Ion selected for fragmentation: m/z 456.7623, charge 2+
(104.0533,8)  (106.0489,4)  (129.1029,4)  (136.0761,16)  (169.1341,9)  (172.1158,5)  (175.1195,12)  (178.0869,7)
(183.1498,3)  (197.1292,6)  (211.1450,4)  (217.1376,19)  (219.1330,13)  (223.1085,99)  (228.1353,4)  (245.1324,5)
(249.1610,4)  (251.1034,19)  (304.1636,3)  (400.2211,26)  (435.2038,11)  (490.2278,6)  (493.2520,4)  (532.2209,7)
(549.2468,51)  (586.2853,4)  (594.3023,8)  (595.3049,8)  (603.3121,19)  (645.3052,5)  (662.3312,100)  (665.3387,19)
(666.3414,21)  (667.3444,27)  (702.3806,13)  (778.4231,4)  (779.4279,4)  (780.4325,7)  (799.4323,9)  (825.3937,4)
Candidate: LPVLDGNGK
Match probability: 0.90
Could also be: none
Modified residues: none | Intensity explained: 15% | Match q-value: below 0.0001 | Species: Nitratidesulfovibrio vulgaris | Residues whose order the peaks leave open: D5-K9
Identified fragments: 490.2278 y5, 603.3121 y6, 702.3806 y7, 799.4323 y8, 400.2211 y8^2, 211.1450 b2, 129.1029 y1-H2O, 586.2853 y6-NH3, 183.1498 a2
Looks chimeric with: SYLNMER, charge 2, m/z 456.72; its peaks: 175.1195 y1, 251.1034 b2, 304.1636 y2, 435.2038 y3, 549.2468 y4, 662.3312 y5, 825.3937 y6

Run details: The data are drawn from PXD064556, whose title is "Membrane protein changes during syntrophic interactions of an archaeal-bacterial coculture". The study's record names Nitratidesulfovibrio vulgaris str. Hildenborough and Methanococcus maripaludis S2. Experimental condition: material: whole cells; medium: CCMA medium, anaerobic, 37 °C; time: stationary phase. enzyme=trypsin. For these measurements the instrument was Orbitrap Exploris 480 and fragmentation was done by HCD.